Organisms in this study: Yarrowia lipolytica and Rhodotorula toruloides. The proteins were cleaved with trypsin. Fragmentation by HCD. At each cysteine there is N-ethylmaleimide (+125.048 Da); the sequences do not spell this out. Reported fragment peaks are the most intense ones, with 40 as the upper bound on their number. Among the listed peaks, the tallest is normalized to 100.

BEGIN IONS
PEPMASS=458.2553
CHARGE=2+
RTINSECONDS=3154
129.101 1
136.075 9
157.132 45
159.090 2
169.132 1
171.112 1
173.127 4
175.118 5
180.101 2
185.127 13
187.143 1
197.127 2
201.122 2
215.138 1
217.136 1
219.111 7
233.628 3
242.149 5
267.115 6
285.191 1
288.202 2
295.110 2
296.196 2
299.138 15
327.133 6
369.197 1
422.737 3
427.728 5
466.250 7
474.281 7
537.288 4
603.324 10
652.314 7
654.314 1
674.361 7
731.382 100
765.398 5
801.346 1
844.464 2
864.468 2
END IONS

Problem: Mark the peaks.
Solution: y1 +R at 175.118 | y2 +I at 288.202 | y3 +W at 474.281 | y4 +E at 603.324 | y5 +A at 674.361 | y6 +G at 731.382 | y7 +L at 844.464 | y7++ at 422.737 | b2 +AL at 185.127 | b3 +G at 242.149 | a2 at 157.132 | internal LG at 171.112 | imm W at 159.090

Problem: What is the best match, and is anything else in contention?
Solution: ALGAEWIR [99%]

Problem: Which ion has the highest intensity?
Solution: m/z 731.382: y6, the last 6 residues (GAEWIR), charge 1+.

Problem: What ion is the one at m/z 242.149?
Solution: Peak at m/z 242.149, assigned b3: the first 3 residues (ALG), charge 1+.

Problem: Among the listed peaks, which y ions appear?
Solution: y1, y2, y3, y4, y5, y6 and y7.

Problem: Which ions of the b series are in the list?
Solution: b2 and b3.